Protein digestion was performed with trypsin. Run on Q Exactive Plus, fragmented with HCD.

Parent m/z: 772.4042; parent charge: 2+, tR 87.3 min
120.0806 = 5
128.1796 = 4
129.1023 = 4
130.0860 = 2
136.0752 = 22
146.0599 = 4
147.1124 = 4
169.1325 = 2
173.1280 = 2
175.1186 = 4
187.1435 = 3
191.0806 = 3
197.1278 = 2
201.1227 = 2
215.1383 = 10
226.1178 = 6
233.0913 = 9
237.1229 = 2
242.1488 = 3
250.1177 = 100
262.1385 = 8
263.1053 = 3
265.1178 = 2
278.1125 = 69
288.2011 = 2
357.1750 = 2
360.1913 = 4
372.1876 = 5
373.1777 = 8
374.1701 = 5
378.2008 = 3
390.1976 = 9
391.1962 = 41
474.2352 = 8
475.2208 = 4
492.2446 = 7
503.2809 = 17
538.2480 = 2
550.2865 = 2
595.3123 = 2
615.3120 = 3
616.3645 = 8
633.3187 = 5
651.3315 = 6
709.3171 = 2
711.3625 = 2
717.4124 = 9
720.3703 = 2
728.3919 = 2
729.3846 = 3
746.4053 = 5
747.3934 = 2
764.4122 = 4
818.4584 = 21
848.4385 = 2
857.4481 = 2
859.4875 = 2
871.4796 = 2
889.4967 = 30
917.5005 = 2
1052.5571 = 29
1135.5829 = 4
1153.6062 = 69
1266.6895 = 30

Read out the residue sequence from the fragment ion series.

Neutral mass 1542.794 Da (precursor m/z 772.4042, 2+).

y ions, from the C-terminus, starting at water plus a proton (19.018):
y1 147.1124: +128.0946 = K
y2 262.1385: +115.0261 = D
y3 390.1976: +128.0591 = Q
y4 503.2809: +113.0833 = L/I
y5 616.3645: +113.0836 = L/I
y6 717.4124: +101.0479 = T
y7 818.4584: +101.0460 = T
y8 889.4967: +71.0383 = A
y9 1052.5571: +163.0604 = Y
y10 1153.6062: +101.0491 = T
y11 1266.6895: +113.0833 = L/I
Gap from the last y ion to MH+: 277.11 = a gap, perhaps N + Y

b series | from N-terminus | start H+ (1.007):
b2 278.1125: +277.1052 = a gap, perhaps N + Y
b3 391.1962: +113.0837 = L/I
b4 492.2446: +101.0484 = T

What the steps support is <277.1052>LTYATTLLQDK; they leave the rest open. Mass does not tell L from I, so L stands for either.

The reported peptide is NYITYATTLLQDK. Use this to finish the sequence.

277.1052 Da is NY, whose residues add up to 277.106.
Calculated mass 1542.793 Da; observed 1542.794 Da.

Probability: 0.99
Labelled peaks:
* 147.1124 = y1
* 262.1385 = y2
* 390.1976 = y3
* 503.2809 = y4
* 616.3645 = y5
* 717.4124 = y6
* 818.4584 = y7
* 889.4967 = y8
* 1052.5571 = y9
* 1153.6062 = y10
* 1266.6895 = y11
* 278.1125 = b2
* 391.1962 = b3
* 492.2446 = b4
* 129.1023 = y1-H2O
* 130.0860 = y1-NH3
* 372.1876 = y3-H2O
* 871.4796 = y8-H2O
* 374.1701 = b3-NH3
* 474.2352 = b4-H2O
* 475.2208 = b4-NH3
* 709.3171 = b6-NH3
* 250.1177 = a2
* 187.1435 = int IT-CO
* 197.1278 = int IT-H2O
* 215.1383 = int IT
* 237.1229 = int TY-CO
* 242.1488 = int LQ
* 265.1178 = int TY
* 357.1750 = int LQD
* 360.1913 = int YIT-H2O
* 378.2008 = int YIT
* 136.0752 = Imm-Y